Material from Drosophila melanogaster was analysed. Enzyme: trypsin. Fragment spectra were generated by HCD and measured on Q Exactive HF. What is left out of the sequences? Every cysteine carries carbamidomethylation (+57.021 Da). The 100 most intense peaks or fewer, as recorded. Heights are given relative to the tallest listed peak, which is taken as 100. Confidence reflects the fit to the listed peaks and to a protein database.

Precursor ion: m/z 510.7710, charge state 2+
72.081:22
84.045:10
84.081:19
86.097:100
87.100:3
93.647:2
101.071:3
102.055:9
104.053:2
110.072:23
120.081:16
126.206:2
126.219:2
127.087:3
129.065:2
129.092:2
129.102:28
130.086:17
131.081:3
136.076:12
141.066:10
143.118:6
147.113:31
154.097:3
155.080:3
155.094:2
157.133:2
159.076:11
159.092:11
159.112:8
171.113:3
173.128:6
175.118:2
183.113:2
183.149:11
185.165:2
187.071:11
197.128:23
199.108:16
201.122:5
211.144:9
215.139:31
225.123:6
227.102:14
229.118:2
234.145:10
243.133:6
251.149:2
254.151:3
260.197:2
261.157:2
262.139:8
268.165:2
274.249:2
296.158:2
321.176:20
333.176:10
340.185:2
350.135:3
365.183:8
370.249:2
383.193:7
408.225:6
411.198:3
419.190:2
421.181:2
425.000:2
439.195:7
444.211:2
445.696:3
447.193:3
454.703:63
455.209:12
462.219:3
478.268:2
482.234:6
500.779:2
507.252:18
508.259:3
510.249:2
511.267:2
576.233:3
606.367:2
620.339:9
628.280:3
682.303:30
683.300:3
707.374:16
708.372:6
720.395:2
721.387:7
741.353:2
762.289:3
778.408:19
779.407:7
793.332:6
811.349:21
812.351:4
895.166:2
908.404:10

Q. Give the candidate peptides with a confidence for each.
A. {"ELASLWSSK": "confident"}

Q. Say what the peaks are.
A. 86.097 -> Imm-L/I | 215.139 -> a2 | 147.113 -> y1 | 129.102 -> y1-H2O | 321.176 -> y3 | 778.408 -> y7 | 84.081 -> Imm-K-NH3 | 507.252 -> y4 | 130.086 -> y1-NH3 | 707.374 -> y6 | 159.092 -> Imm-W | 234.145 -> y2 | 84.045 -> Imm-E-H2O | 102.055 -> a1 | 620.339 -> y5 | 383.193 -> b4-H2O | 779.407 -> y7 M+1 | 708.372 -> y6 M+1 | 243.133 -> b2 | 225.123 -> b2-H2O | 508.259 -> y4 M+1 | 87.100 -> Imm-L/I M+1 | 296.158 -> b3-H2O

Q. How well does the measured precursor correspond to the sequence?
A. The expected m/z is 510.7717, making the error -1.3 ppm.

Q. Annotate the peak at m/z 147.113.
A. The annotation at m/z 147.113 is y1, which stands for the last residue (K), charge 1+.